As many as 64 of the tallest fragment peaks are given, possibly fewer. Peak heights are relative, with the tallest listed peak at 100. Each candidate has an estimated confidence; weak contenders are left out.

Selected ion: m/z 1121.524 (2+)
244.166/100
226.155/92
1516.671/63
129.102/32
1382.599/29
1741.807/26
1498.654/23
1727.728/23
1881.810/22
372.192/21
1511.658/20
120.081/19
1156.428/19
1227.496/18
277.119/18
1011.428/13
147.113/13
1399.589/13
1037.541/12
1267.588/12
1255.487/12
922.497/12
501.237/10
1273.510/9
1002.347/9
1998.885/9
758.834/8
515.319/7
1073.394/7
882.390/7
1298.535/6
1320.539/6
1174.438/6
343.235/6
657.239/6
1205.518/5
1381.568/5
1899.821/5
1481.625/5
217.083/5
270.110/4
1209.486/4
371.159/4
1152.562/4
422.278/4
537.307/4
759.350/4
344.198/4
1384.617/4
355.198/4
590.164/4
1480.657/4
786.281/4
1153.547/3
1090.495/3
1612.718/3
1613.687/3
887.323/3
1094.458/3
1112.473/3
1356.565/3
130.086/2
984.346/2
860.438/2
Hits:
1. [Gln->pyro-Glu]-QLFEPKPVDDDDETDATVPK	0.99
Mods: cyclisation to pyroglutamate on the N-terminus | Formula: C98H148N22O38 | Monoisotopic mass: 2241.0325 Da | Intensity explained: 78% | Protein: LIM domain and actin-binding protein 1 isoform X1 (LOC113496135, A0A7E5VRU4) | Position in protein: 172-191 | Organism: Trichoplusia ni | Precursor neutral mass: 2241.033 Da | Residues whose order the peaks leave open: Q1-F3, P5-K6, P7-V8, A16-T17
Assigned peaks: 120.081 -> immonium F, 129.102 -> y(1)-H2O, 130.086 -> y(1)-NH3, 147.113 -> y(1), 217.083 -> int(TD), 226.155 -> y(2)-H2O, 244.166 -> y(2), 277.119 -> int(FE), 343.235 -> y(3), 344.198 -> a(3), 355.198 -> int(EPK), 372.192 -> b(3), 422.278 -> int(PKPV), 501.237 -> b(4), 515.319 -> y(5), 537.307 -> int(PKPVD), 657.239 -> int(PVDDDD), 758.834 -> y(14)++, 860.438 -> y(8), 922.497 -> b(8), 1037.541 -> b(9), 1090.495 -> y(10), 1152.562 -> b(10), 1205.518 -> y(11), 1267.588 -> b(11), 1320.539 -> y(12), 1382.599 -> b(12), 1498.654 -> y(14)-H2O, 1511.658 -> b(13), 1516.671 -> y(14), 1612.718 -> b(14), 1727.728 -> b(15), 1741.807 -> y(16), 1881.810 -> b(17)-H2O, 1899.821 -> b(17), 1998.885 -> b(18)

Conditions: Organisms in this study: Spodoptera frugiperda and Trichoplusia ni. The sample: strain: High Five; material: cells; extract: tryptic peptides, high pH reversed-phase prefractionated; method: MaxQuant Andromeda peak list, HCD FTMS. Digest: trypsin. The peak lists were processed by MaxQuant, which moves fragments of known charge to their 1+ m/z.